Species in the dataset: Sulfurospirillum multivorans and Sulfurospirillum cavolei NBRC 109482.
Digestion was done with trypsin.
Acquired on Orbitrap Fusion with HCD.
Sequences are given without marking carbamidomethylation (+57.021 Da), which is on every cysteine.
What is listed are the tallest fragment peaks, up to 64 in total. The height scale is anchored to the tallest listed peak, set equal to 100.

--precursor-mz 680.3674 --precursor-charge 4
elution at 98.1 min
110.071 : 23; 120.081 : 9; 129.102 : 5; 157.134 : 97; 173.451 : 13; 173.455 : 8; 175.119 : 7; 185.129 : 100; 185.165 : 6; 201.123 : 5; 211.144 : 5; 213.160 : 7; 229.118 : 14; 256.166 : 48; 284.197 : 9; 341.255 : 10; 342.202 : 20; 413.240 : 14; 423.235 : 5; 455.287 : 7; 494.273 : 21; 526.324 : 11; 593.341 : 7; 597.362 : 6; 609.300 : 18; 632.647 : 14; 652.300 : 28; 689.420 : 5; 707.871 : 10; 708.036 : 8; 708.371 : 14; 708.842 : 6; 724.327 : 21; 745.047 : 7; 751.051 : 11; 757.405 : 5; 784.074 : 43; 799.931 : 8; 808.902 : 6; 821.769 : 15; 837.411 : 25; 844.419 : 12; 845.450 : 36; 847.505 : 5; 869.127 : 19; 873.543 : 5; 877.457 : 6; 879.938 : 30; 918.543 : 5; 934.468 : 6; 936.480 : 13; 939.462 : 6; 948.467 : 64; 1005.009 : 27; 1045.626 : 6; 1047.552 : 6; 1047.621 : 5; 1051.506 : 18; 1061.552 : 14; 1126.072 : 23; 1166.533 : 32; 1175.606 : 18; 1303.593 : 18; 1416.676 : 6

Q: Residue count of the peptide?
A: The peptide is 25 residues long.

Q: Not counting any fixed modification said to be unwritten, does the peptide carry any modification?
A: Nope.

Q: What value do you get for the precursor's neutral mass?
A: 2717.440 Da, where the mass equals 4 times (m/z − 1.00728).

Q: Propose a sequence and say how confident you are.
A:
1) LAAIVELIHAASLLHDDVIDDAFTR (almost certain, 99%)

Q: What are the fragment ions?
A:
  185.129 b2
  157.134 a2
  948.467 y17 2+
  256.166 b3
  784.074 y21 3+
  845.450 y23 3+
  1166.533 y10
  879.938 y16 2+
  652.300 y11 2+
  1005.009 y18 2+
  837.411 y7
  1126.072 y20 2+
  110.071 immonium H
  494.273 y4
  724.327 y6
  342.202 int(IVE)
  869.127 y24 3+
  1175.606 y21 2+
  1303.593 y11
  1051.506 y9
  609.300 y5
  821.769 y22 3+
  708.371 y19 3+ isotope
  632.647 y17 3+
  229.118 int(VE)
  413.240 int(AIVE)
  1061.552 y19 2+
  936.480 y8
  844.419 y15 2+
  751.051 y20 3+
  120.081 immonium F
  284.197 int(AIV)
  708.036 y19 3+
  175.119 y1
  213.160 int(IV)
  455.287 int(IVEL)
  185.165 int(IV-CO)
  1416.676 y12
  808.902 y14 2+
  597.362 b6
  708.842 y12 2+
  939.462 y17-H2O 2+
  201.123 int(SL)
  423.235 y3

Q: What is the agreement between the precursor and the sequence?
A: The theoretical m/z is 680.3670, which gives an error of +0.6 ppm.

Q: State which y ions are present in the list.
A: y1, y3, y4, y5, y6, y7, y8, y9, y10, y11, y12, y14, y15, y16, y17, y18, y19, y20, y21, y22, y23 and y24.

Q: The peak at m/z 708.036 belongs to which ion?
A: You are looking at y19 3+ at m/z 708.036, which corresponds to the last 19 residues (LIHAASLLHDDVIDDAFTR), charge 3+.